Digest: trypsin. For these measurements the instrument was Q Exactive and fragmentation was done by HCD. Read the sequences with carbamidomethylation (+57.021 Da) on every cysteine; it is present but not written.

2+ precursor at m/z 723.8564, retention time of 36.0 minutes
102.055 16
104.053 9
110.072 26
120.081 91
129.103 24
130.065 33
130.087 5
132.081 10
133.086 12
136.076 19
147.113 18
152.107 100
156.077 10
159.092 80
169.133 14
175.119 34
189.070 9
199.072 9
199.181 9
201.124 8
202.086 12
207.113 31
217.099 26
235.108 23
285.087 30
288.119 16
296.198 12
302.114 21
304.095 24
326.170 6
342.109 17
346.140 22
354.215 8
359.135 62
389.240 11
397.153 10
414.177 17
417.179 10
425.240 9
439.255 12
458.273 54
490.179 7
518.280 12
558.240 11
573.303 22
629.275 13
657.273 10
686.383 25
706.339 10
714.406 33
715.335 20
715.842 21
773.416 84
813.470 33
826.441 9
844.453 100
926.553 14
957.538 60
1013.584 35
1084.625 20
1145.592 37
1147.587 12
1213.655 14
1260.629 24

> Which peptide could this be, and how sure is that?
WDGMLASLDSK(+68.03)R
Probability correct: 99%

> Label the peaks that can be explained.
104.05 (imm. M), 159.09 (imm. W), 175.12 (y(1)), 189.07 (internal GM), 201.12 (internal SL), 302.11 (b(2)), 304.10 (internal DGM), 354.22 (y(2)-NH3), 359.14 (b(3)), 417.18 (internal DGML), 458.27 (y(3)), 490.18 (b(4)), 573.30 (y(4)), 686.38 (y(5)), 773.42 (y(6)), 826.44 (y(7)-H2O), 844.45 (y(7)), 957.54 (y(8)), 1145.59 (y(10)), 1260.63 (y(11))

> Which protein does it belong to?
L-cystine-binding protein TcyJ (tcyJ, P0AEM9), residues 89 to 100.

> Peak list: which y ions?
y1, y3, y4, y5, y6, y7, y8, y10 and y11.

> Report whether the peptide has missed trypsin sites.
The peptide contains none.